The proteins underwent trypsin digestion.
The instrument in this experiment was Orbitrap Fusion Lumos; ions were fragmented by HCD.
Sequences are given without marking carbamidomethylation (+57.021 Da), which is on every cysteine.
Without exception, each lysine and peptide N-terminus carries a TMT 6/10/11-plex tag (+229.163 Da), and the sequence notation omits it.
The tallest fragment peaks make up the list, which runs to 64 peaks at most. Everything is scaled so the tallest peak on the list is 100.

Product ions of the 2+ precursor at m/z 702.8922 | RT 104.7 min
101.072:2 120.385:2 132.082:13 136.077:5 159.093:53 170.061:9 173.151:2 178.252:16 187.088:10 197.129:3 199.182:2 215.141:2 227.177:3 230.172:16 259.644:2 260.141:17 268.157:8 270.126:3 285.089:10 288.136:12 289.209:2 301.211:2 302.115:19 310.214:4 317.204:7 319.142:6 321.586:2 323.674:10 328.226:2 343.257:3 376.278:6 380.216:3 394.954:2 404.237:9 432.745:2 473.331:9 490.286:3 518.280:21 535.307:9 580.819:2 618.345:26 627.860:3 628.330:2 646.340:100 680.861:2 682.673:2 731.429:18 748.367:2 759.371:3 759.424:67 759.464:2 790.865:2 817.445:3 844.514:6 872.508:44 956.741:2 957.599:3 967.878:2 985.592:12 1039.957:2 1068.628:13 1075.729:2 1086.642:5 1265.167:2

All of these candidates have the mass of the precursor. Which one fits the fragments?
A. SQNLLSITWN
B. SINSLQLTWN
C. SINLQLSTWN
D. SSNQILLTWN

The peptide is SSNQILLTWN (D). Match counts for b and y ions: 5 for A, 5 for B, 5 for C and 9 for D.

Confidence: 99%
Marked peaks:
b_4: 646.34
b_5: 759.42
W immonium: 159.09
b_6: 872.51
a_4: 618.35
b_3: 518.28
y_2-NH3: 302.12
a_5: 731.43
internal TW-CO: 260.14
tag ion: 230.17
b_8-H2O: 1068.63
internal TW: 288.14
b_7: 985.59
b_2: 404.24
b_1: 317.20
y_2: 319.14
a_6: 844.51
b_8: 1086.64
internal LLT-H2O: 310.21
internal TW-H2O: 270.13
a_3: 490.29
internal LT-H2O: 197.13
a_7: 957.60
internal IL: 227.18
internal IL-CO: 199.18
Q immonium: 101.07
internal LLT: 328.23
a_1: 289.21
b_4-H2O: 628.33
internal LT: 215.14